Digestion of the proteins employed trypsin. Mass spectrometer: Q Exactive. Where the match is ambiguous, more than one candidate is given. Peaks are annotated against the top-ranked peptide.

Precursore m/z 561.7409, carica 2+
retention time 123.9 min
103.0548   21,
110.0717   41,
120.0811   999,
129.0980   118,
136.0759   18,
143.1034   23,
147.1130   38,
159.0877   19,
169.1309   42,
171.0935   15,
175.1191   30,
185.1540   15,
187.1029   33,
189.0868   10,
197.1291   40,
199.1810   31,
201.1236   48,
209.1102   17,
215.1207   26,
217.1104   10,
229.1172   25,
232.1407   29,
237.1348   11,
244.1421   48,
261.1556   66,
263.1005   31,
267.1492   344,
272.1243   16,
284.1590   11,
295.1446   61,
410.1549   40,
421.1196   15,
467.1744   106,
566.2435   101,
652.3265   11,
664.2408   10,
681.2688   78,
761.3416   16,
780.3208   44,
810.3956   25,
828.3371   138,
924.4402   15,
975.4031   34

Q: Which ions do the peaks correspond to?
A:
147.11	y_1 +K
261.16	y_2 +N
410.15	y_3 +C(+45.99)
467.17	y_4 +G
566.24	y_5 +V
681.27	y_6 +D
828.34	y_7 +F
975.40	y_8 +F
295.14	b_2 +FF
664.24	y_6-NH3
267.15	a_2
263.10	internal FD
272.12	internal DVG
421.12	internal DVGC(+45.99)
120.08	Imm-F

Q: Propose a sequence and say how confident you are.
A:
- FFFDVGC(+45.99)NK	very high, 99%

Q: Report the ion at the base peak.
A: m/z 120.0811: Imm-F, the immonium ion of phenylalanine.

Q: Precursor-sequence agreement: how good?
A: Calculated m/z: 561.7410; error: -0.2 ppm.